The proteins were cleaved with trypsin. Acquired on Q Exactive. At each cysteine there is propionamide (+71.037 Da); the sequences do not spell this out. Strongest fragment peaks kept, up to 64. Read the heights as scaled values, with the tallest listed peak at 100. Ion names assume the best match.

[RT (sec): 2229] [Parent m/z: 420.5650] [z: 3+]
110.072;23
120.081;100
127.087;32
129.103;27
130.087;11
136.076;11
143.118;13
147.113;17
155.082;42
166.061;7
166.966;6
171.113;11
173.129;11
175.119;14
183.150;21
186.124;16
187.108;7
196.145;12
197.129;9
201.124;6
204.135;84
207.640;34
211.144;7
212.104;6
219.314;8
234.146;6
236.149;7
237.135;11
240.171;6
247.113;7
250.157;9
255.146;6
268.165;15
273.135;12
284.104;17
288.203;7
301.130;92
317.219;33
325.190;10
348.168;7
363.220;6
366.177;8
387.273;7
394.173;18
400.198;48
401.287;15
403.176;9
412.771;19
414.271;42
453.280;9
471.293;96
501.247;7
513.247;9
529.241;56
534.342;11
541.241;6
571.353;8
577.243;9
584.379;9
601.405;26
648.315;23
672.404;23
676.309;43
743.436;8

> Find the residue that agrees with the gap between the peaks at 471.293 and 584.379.
The gap amounts to 113.086; the matching residue is leucine or isoleucine (L/I) at residue mass 113.084.

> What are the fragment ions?
y1 147.11 | y2 204.14 | y3 317.22 | y4 414.27 | y4²⁺ 207.64 | y5 471.29 | y5²⁺ 236.15 | y6 584.38 | b2 301.13 | b3 400.20 | b4 529.24 | b5 676.31 | y1-H2O 129.10 | y1-NH3 130.09 | y2-H2O 186.12 | y2-NH3 187.11 | a2 273.14 | a4 501.25 | a5 648.32 | int GP-CO 127.09 | int LG-CO 143.12 | int GP 155.08 | int LG 171.11 | int PL-CO 183.15 | int PL 211.14 | int HV 237.14 | int LGP 268.17 | int GPLG 325.19 | int HVE-H2O 348.17 | int HVE 366.18 | int HVEF 513.25 | imm. H 110.07 | imm. F 120.08 | imm. Y 136.08

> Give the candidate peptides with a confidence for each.
YHVEFLGPLGK, 99%

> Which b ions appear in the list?
b2, b3, b4 and b5.